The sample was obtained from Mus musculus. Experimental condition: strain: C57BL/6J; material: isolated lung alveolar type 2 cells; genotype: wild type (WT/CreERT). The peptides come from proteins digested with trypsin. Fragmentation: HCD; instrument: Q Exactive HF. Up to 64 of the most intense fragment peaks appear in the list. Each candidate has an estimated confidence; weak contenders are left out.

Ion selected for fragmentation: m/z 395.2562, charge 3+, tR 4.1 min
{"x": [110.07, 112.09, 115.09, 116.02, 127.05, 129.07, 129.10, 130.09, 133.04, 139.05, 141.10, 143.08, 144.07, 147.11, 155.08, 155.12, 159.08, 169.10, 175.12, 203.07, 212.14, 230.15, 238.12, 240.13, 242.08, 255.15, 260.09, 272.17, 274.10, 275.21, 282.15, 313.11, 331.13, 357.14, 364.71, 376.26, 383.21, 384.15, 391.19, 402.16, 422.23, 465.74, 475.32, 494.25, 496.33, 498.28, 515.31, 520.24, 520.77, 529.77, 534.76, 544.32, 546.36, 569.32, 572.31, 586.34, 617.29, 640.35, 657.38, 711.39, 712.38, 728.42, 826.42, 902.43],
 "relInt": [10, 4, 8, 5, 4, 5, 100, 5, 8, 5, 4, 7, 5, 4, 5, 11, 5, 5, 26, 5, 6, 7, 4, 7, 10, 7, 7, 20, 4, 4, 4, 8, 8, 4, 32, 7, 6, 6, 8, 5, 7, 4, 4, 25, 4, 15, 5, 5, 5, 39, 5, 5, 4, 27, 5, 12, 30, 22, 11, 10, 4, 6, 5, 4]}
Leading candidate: AKKPAAAAVTKK
Probability: 90%
Competing matches: n/a
Molecular formula: C53H98N16O14
Monoisotopic mass: 1182.7448 Da
Mass error: +1.6 ppm
Intensity explained: 20%
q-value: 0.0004
Species: Mus musculus
Precursor neutral mass: 1182.747 Da
Fragment matches: y1-H2O at 129.10, y1-NH3 at 130.09, y1 at 147.11, y2 at 275.21, y3 at 376.26, y4 at 475.32, b5 at 496.33, y5 at 546.36